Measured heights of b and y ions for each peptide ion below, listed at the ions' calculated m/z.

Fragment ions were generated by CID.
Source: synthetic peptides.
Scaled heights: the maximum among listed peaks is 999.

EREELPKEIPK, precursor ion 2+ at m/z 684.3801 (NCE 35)
picco 244.166 int. 370 = y2 | picco 286.151 int. 16 = b2 | picco 356.224 int. 7 = y6^2+
picco 357.250 int. 106 = y3 | picco 415.194 int. 17 = b3 | picco 441.738 int. 22 = b7^2+
picco 477.287 int. 14 = y8^2+ | picco 486.292 int. 52 = y4 | picco 506.259 int. 89 = b8^2+
picco 544.236 int. 125 = b4 | picco 562.801 int. 127 = b9^2+ | picco 611.327 int. 84 = b10^2+
picco 614.387 int. 9 = y5 | picco 619.859 int. 397 = y10^2+ | picco 657.320 int. 350 = b5
picco 711.440 int. 86 = y6 | picco 754.373 int. 26 = b6 | picco 824.524 int. 72 = y7
picco 882.468 int. 126 = b7 | picco 953.567 int. 22 = y8 | picco 1011.511 int. 255 = b8
picco 1082.609 int. 28 = y9 | picco 1124.595 int. 999 = b9 | picco 1221.647 int. 5 = b10
picco 1238.710 int. 6 = y10

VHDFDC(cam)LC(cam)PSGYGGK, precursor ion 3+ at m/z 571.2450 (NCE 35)
picco 176.584 int. 1 = b3^2+ | picco 204.134 int. 2 = y2 | picco 237.135 int. 1 = b2
picco 241.124 int. 1 = y5^2+ | picco 250.119 int. 4 = b4^2+ | picco 261.156 int. 12 = y3
picco 307.632 int. 1 = b5^2+ | picco 333.166 int. 214 = y7^2+ | picco 352.162 int. 2 = b3
picco 387.647 int. 20 = b6^2+ | picco 413.182 int. 175 = y8^2+ | picco 424.219 int. 10 = y4
picco 444.189 int. 166 = b7^2+ | picco 469.724 int. 56 = y9^2+ | picco 481.241 int. 27 = y5
picco 499.230 int. 7 = b4 | picco 524.205 int. 999 = b8^2+ | picco 549.739 int. 32 = y10^2+
picco 568.273 int. 1 = y6 | picco 572.731 int. 1 = b9^2+ | picco 607.252 int. 15 = y11^2+
picco 614.257 int. 12 = b5 | picco 616.247 int. 23 = b10^2+ | picco 644.758 int. 3 = b11^2+
picco 665.325 int. 904 = y7 | picco 680.787 int. 8 = y12^2+ | picco 726.290 int. 22 = b12^2+
picco 738.300 int. 3 = y13^2+ | picco 754.800 int. 10 = b13^2+ | picco 774.288 int. 58 = b6
picco 783.311 int. 11 = b14^2+ | picco 806.830 int. 2 = y14^2+ | picco 825.356 int. 182 = y8
picco 887.372 int. 109 = b7 | picco 938.440 int. 7 = y9 | picco 1047.402 int. 75 = b8
picco 1213.498 int. 1 = y11

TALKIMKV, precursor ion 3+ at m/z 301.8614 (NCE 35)
picco 118.086 int. 13 = y1 | picco 173.092 int. 172 = b2 | picco 189.114 int. 2 = y3^2+
picco 207.639 int. 9 = b4^2+ | picco 245.657 int. 57 = y4^2+ | picco 246.181 int. 57 = y2
picco 264.181 int. 2 = b5^2+ | picco 286.176 int. 16 = b3 | picco 309.704 int. 30 = y5^2+
picco 366.246 int. 999 = y6^2+ | picco 377.222 int. 34 = y3 | picco 393.749 int. 32 = b7^2+
picco 401.765 int. 763 = y7^2+ | picco 414.271 int. 13 = b4 | picco 490.306 int. 73 = y4
picco 527.355 int. 1 = b5 | picco 618.401 int. 3 = y5 | picco 658.396 int. 1 = b6

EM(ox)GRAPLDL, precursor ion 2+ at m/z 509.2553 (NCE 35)
picco 247.129 int. 347 = y2 | picco 277.085 int. 23 = b2 | picco 281.126 int. 1 = b5^2+
picco 329.652 int. 4 = b6^2+ | picco 334.107 int. 2 = b3 | picco 342.706 int. 1 = y6^2+
picco 360.213 int. 17 = y3 | picco 371.216 int. 1 = y7^2+ | picco 386.195 int. 60 = b7^2+
picco 443.708 int. 999 = b8^2+ | picco 444.734 int. 125 = y8^2+ | picco 457.266 int. 253 = y4
picco 490.208 int. 19 = b4 | picco 528.303 int. 92 = y5 | picco 561.245 int. 73 = b5
picco 658.298 int. 8 = b6 | picco 684.404 int. 5 = y6 | picco 741.425 int. 110 = y7
picco 771.382 int. 88 = b7 | picco 886.409 int. 36 = b8

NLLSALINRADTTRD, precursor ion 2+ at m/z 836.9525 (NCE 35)
picco 290.146 int. 11 = y2 | picco 341.218 int. 55 = b3 | picco 391.194 int. 22 = y3
picco 428.250 int. 10 = b4 | picco 492.241 int. 601 = y4 | picco 498.303 int. 8 = b9^2+
picco 499.287 int. 17 = b5 | picco 531.270 int. 6 = y9^2+ | picco 587.812 int. 10 = y10^2+
picco 591.336 int. 8 = b11^2+ | picco 607.268 int. 56 = y5 | picco 612.372 int. 31 = b6
picco 623.331 int. 16 = y11^2+ | picco 666.847 int. 30 = y12^2+ | picco 678.305 int. 72 = y6
picco 692.383 int. 6 = b13^2+ | picco 723.389 int. 31 = y13^2+ | picco 725.456 int. 15 = b7
picco 770.434 int. 272 = b14^2+ | picco 779.931 int. 368 = y14^2+ | picco 839.499 int. 2 = b8
picco 948.449 int. 8 = y8 | picco 995.600 int. 64 = b9 | picco 1061.533 int. 9 = y9
picco 1066.637 int. 51 = b10 | picco 1174.617 int. 5 = y10 | picco 1181.664 int. 999 = b11
picco 1245.655 int. 3 = y11 | picco 1282.711 int. 31 = b12 | picco 1332.687 int. 8 = y12
picco 1383.759 int. 22 = b13 | picco 1445.771 int. 2 = y13 | picco 1539.860 int. 1 = b14
picco 1558.855 int. 1 = y14

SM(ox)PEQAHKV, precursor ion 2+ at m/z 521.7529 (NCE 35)
picco 227.642 int. 6 = y4^2+ | picco 235.075 int. 237 = b2 | picco 246.181 int. 54 = y2
picco 356.193 int. 3 = y6^2+ | picco 383.240 int. 47 = y3 | picco 404.719 int. 271 = y7^2+
picco 454.277 int. 47 = y4 | picco 461.170 int. 20 = b4 | picco 463.213 int. 118 = b8^2+
picco 478.237 int. 29 = y8^2+ | picco 582.336 int. 30 = y5 | picco 589.229 int. 20 = b5
picco 660.266 int. 20 = b6 | picco 711.378 int. 8 = y6 | picco 797.325 int. 83 = b7
picco 808.431 int. 999 = y7

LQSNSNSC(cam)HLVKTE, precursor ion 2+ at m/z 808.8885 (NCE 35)
picco 242.150 int. 43 = b2 | picco 249.108 int. 37 = y2 | picco 329.182 int. 37 = b3
picco 377.203 int. 419 = y3 | picco 443.225 int. 18 = b4 | picco 476.271 int. 158 = y4
picco 487.242 int. 2 = y8^2+ | picco 514.714 int. 12 = b9^2+ | picco 530.257 int. 18 = b5
picco 544.264 int. 11 = y9^2+ | picco 571.256 int. 45 = b10^2+ | picco 587.780 int. 14 = y10^2+
picco 589.356 int. 113 = y5 | picco 620.791 int. 61 = b11^2+ | picco 644.300 int. 20 = b6
picco 644.801 int. 43 = y11^2+ | picco 684.838 int. 218 = b12^2+ | picco 688.317 int. 512 = y12^2+
picco 726.414 int. 322 = y6 | picco 731.332 int. 13 = b7 | picco 735.362 int. 471 = b13^2+
picco 752.346 int. 64 = y13^2+ | picco 886.445 int. 70 = y7 | picco 891.362 int. 20 = b8
picco 973.477 int. 102 = y8 | picco 1028.421 int. 140 = b9 | picco 1087.520 int. 92 = y9
picco 1141.505 int. 328 = b10 | picco 1174.552 int. 111 = y10 | picco 1240.574 int. 999 = b11
picco 1288.595 int. 82 = y11 | picco 1368.669 int. 45 = b12 | picco 1375.627 int. 343 = y12
picco 1503.686 int. 1 = y13

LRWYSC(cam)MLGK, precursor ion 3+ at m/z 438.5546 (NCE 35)
picco 147.113 int. 76 = y1 | picco 159.113 int. 19 = y3^2+ | picco 204.134 int. 241 = y2
picco 224.633 int. 67 = y4^2+ | picco 270.192 int. 123 = b2 | picco 304.648 int. 399 = y5^2+
picco 310.171 int. 158 = b4^2+ | picco 317.218 int. 611 = y3 | picco 348.164 int. 507 = y6^2+
picco 353.687 int. 908 = b5^2+ | picco 429.696 int. 842 = y7^2+ | picco 448.259 int. 860 = y4
picco 456.272 int. 134 = b3 | picco 499.223 int. 315 = b7^2+ | picco 522.736 int. 170 = y8^2+
picco 555.765 int. 249 = b8^2+ | picco 584.276 int. 100 = b9^2+ | picco 600.786 int. 213 = y9^2+
picco 608.289 int. 999 = y5 | picco 619.335 int. 333 = b4 | picco 695.321 int. 552 = y6
picco 706.367 int. 225 = b5 | picco 866.398 int. 99 = b6 | picco 997.438 int. 38 = b7

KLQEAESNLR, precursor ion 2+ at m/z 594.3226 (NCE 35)
picco 175.119 int. 27 = y1 | picco 242.186 int. 124 = b2 | picco 288.203 int. 41 = y2
picco 345.182 int. 4 = y6^2+ | picco 350.187 int. 2 = b6^2+ | picco 370.245 int. 67 = b3
picco 402.246 int. 56 = y3 | picco 409.704 int. 2 = y7^2+ | picco 473.733 int. 34 = y8^2+
picco 489.278 int. 446 = y4 | picco 499.287 int. 71 = b4 | picco 507.267 int. 13 = b9^2+
picco 530.275 int. 58 = y9^2+ | picco 570.325 int. 74 = b5 | picco 618.321 int. 342 = y5
picco 689.358 int. 658 = y6 | picco 699.367 int. 131 = b6 | picco 786.399 int. 19 = b7
picco 818.400 int. 769 = y7 | picco 900.442 int. 43 = b8 | picco 946.459 int. 999 = y8
picco 1013.526 int. 64 = b9 | picco 1059.543 int. 703 = y9

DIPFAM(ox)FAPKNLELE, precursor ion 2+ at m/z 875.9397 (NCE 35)
picco 261.145 int. 22 = y2 | picco 326.171 int. 6 = b3 | picco 390.187 int. 16 = y3
picco 457.253 int. 4 = y8^2+ | picco 473.239 int. 13 = b4 | picco 503.271 int. 11 = y4
picco 544.277 int. 21 = b5 | picco 604.305 int. 4 = y10^2+ | picco 617.314 int. 35 = y5
picco 624.808 int. 9 = b11^2+ | picco 639.824 int. 10 = y11^2+ | picco 681.350 int. 147 = b12^2+
picco 691.312 int. 35 = b6 | picco 713.358 int. 15 = y12^2+ | picco 745.409 int. 169 = y6
picco 745.871 int. 169 = b13^2+ | picco 761.884 int. 999 = y13^2+ | picco 802.413 int. 209 = b14^2+
picco 818.426 int. 66 = y14^2+ | picco 838.380 int. 81 = b7 | picco 842.462 int. 322 = y7
picco 909.417 int. 188 = b8 | picco 913.499 int. 88 = y8 | picco 1006.470 int. 24 = b9
picco 1060.567 int. 60 = y9 | picco 1134.565 int. 29 = b10 | picco 1207.603 int. 44 = y10
picco 1248.608 int. 13 = b11 | picco 1278.640 int. 27 = y11 | picco 1361.692 int. 46 = b12
picco 1425.708 int. 10 = y12 | picco 1490.735 int. 86 = b13 | picco 1522.761 int. 11 = y13
picco 1603.819 int. 2 = b14 | picco 1635.845 int. 1 = y14

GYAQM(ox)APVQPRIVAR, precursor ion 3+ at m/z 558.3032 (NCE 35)
picco 173.116 int. 5 = y3^2+ | picco 175.119 int. 23 = y1 | picco 221.092 int. 110 = b2
picco 246.156 int. 5 = y2 | picco 292.129 int. 106 = b3 | picco 345.224 int. 3 = y3
picco 356.235 int. 116 = y6^2+ | picco 420.188 int. 189 = b4 | picco 420.264 int. 189 = y7^2+
picco 458.309 int. 25 = y4 | picco 469.798 int. 26 = y8^2+ | picco 518.325 int. 999 = y9^2+
picco 553.843 int. 231 = y10^2+ | picco 567.223 int. 99 = b5 | picco 608.301 int. 2 = b11^2+
picco 614.410 int. 12 = y5 | picco 627.361 int. 764 = y11^2+ | picco 638.260 int. 162 = b6
picco 664.843 int. 5 = b12^2+ | picco 691.390 int. 470 = y12^2+ | picco 711.462 int. 16 = y6
picco 714.377 int. 13 = b13^2+ | picco 726.909 int. 561 = y13^2+ | picco 735.313 int. 14 = b7
picco 749.895 int. 7 = b14^2+ | picco 808.440 int. 1 = y14^2+ | picco 834.381 int. 27 = b8
picco 839.521 int. 11 = y7 | picco 938.589 int. 2 = y8 | picco 962.440 int. 24 = b9
picco 1106.679 int. 1 = y10 | picco 1381.773 int. 1 = y12

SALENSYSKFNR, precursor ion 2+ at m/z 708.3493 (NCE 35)
picco 272.160 int. 102 = b3 | picco 289.162 int. 84 = y2 | picco 401.203 int. 91 = b4
picco 407.714 int. 13 = y6^2+ | picco 436.230 int. 455 = y3 | picco 451.230 int. 36 = y7^2+
picco 508.251 int. 346 = y8^2+ | picco 515.246 int. 49 = b5 | picco 564.272 int. 349 = b10^2+
picco 564.325 int. 349 = y4 | picco 572.773 int. 356 = y9^2+ | picco 602.278 int. 135 = b6
picco 629.315 int. 999 = y10^2+ | picco 651.357 int. 613 = y5 | picco 664.833 int. 162 = y11^2+
picco 765.341 int. 18 = b7 | picco 814.421 int. 490 = y6 | picco 852.373 int. 21 = b8
picco 901.453 int. 510 = y7 | picco 980.468 int. 51 = b9 | picco 1015.496 int. 793 = y8
picco 1127.537 int. 253 = b10 | picco 1144.538 int. 386 = y9 | picco 1241.580 int. 68 = b11
picco 1257.622 int. 55 = y10

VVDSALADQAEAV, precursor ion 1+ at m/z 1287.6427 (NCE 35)
picco 389.203 int. 1 = y4 | picco 401.203 int. 2 = b4 | picco 472.240 int. 8 = b5
picco 517.262 int. 5 = y5 | picco 585.324 int. 28 = b6 | picco 632.289 int. 16 = y6
picco 656.361 int. 87 = b7 | picco 703.326 int. 28 = y7 | picco 771.388 int. 94 = b8
picco 816.410 int. 37 = y8 | picco 887.447 int. 13 = y9 | picco 899.447 int. 191 = b9
picco 970.484 int. 379 = b10 | picco 974.479 int. 17 = y10 | picco 1089.506 int. 31 = y11
picco 1099.527 int. 590 = b11 | picco 1170.564 int. 999 = b12 | picco 1188.574 int. 5 = y12